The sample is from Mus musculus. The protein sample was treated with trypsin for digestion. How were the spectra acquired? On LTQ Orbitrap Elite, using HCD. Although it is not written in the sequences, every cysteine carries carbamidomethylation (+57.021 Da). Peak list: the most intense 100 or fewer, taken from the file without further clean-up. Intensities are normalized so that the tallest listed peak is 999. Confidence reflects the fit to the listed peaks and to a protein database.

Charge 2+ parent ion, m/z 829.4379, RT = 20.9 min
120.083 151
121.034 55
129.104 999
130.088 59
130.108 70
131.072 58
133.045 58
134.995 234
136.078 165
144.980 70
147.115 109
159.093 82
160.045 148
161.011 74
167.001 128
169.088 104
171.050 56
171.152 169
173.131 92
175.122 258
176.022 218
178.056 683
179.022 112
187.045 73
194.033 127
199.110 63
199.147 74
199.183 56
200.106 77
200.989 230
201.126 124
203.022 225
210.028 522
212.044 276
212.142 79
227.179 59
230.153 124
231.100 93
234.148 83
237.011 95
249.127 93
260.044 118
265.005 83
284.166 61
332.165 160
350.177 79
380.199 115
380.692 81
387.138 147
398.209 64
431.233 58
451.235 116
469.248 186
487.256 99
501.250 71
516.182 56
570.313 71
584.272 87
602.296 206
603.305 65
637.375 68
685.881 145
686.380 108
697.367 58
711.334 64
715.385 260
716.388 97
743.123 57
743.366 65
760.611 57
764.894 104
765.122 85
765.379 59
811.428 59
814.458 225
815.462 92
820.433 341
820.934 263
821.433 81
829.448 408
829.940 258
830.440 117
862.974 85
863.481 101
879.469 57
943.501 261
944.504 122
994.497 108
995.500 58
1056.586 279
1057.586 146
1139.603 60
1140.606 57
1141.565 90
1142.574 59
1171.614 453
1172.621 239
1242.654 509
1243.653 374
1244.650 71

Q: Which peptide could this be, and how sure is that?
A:
1. EGTKADLEVLTYYR | highly likely, 90%

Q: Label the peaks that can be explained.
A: 175.122 (y1); 501.250 (y3); 602.296 (y4); 715.385 (y5); 814.458 (y6); 943.501 (y7); 1056.586 (y8); 1171.614 (y9); 1242.654 (y10); 685.881 (y11²⁺); 487.256 (b5); 697.367 (y5-H2O); 398.209 (b4-H2O); 469.248 (b5-H2O); 584.272 (b6-H2O); 1139.603 (b11-H2O); 570.313 (b11-H2O²⁺); 820.433 (parent-H2O²⁺); 136.078 (imm(Y)); 603.305 (y4+i); 686.380 (y11²⁺+i); 716.388 (y5+i); 815.462 (y6+i); 820.934 (parent-H2O²⁺+i); 821.433 (parent-H2O²⁺+2i); 944.504 (y7+i); 1057.586 (y8+i); 1140.606 (b11-H2O+i); 1172.621 (y9+i); 1243.653 (y10+i); 1244.650 (y10+2i)

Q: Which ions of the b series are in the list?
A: b5.

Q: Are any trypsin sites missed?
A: 1, C-terminal to K4.